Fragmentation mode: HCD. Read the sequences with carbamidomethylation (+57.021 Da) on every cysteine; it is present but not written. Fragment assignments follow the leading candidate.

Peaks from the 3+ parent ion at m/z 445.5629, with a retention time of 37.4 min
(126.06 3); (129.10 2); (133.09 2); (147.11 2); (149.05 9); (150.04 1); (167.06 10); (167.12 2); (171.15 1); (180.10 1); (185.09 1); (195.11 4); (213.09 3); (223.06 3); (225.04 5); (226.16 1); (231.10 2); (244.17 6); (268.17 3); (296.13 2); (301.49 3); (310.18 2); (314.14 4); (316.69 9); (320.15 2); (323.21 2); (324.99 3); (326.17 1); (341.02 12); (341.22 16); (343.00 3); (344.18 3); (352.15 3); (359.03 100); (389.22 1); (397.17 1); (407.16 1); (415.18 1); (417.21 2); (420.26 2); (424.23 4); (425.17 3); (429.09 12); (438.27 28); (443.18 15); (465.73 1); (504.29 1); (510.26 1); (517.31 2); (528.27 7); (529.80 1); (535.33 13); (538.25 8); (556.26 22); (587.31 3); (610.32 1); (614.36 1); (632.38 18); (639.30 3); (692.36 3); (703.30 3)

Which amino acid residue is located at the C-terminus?
Lysine (K).

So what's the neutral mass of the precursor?
By the relation M = (m/z − 1.00728) × 3, M is 1333.667 Da.

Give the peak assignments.
129.10: y_1-H2O+
147.11: y_1+
167.12: internal PP-CO
185.09: a_2+
195.11: internal PP
213.09: b_2+
226.16: y_2-H2O+
231.10: internal TE
244.17: y_2+
268.17: y_5++
296.13: b_3-H2O+
314.14: b_3+
316.69: y_6++
323.21: y_3-H2O+
326.17: internal TEL-H2O
341.22: y_3+
344.18: internal TEL
389.22: internal PPPP
415.18: a_4+
420.26: y_4-H2O+
424.23: p-CH4SO+++
425.17: b_4-H2O+
438.27: y_4+
443.18: b_4+
528.27: a_5+
535.33: y_5+
538.25: b_5-H2O+
556.26: b_5+
632.38: y_6+
639.30: b_6-CH4SO+
703.30: b_6+

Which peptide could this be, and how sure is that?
{"PDTELM[+15.9949]PPPPPK": "high, 99%"}

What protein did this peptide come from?
mRNA-capping enzyme (RNGTT, O60942), residues 580 to 591.

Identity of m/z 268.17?
m/z 268.17 is due to y_5++, that is, the last 5 residues (PPPPK), charge 2+.

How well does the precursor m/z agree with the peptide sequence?
The calculated m/z equals 445.5602; accordingly, the error equals +6.0 ppm.